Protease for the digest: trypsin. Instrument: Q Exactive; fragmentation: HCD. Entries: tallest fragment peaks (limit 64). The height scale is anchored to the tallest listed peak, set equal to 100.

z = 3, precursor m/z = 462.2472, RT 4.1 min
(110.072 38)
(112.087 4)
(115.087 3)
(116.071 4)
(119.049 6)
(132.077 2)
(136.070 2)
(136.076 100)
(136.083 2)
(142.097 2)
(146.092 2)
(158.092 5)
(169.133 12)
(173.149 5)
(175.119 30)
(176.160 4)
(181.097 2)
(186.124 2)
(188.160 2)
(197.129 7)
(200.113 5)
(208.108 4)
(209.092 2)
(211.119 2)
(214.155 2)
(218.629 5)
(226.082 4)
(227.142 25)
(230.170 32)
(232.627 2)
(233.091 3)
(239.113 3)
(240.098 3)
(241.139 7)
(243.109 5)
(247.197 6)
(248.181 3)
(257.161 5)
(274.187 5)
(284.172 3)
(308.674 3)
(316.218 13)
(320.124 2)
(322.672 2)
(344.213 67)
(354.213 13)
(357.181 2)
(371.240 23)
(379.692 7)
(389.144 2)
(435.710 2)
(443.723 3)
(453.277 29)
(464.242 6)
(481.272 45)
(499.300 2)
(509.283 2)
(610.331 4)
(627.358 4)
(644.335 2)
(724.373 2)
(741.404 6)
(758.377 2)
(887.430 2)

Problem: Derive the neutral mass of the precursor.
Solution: Computed: 1383.720 Da. Method: (m/z − 1.00728) × 3.

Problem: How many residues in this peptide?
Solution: Residues: 9.

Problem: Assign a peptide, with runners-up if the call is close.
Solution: [TMT6plex]-NHYNQQPVR
Estimated confidence: high, 99%

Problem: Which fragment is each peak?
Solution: 110.07: immonium H, 112.09: immonium R-NH3, 136.08: immonium Y, 158.09: y1-NH3, 169.13: PV-CO internal, 175.12: y1, 186.12: y3^2, 197.13: PV internal, 230.17: intact tag, 232.63: b2-NH3^2, 241.14: b2^2, 243.11: NQ internal, 257.16: y2-NH3, 274.19: y2, 316.22: a1, 322.67: b3^2, 344.21: b1, 354.21: y3-NH3, 371.24: y3, 379.69: b4^2, 443.72: b5^2, 453.28: a2, 464.24: b2-NH3, 481.27: b2, 499.30: y4, 610.33: y5-NH3, 627.36: y5, 644.34: b3, 724.37: y6-NH3, 741.40: y6, 758.38: b4, 887.43: y7-NH3

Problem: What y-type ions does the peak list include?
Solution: y1, y2, y3, y4, y5 and y6.

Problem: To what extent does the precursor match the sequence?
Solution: Taking 462.2476 as the calculated m/z, the error equals -0.9 ppm.

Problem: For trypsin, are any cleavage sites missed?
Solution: There are none.

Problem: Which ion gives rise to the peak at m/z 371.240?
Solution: Ion y3 is the peak at m/z 371.240: the last 3 residues (PVR), charge 1+.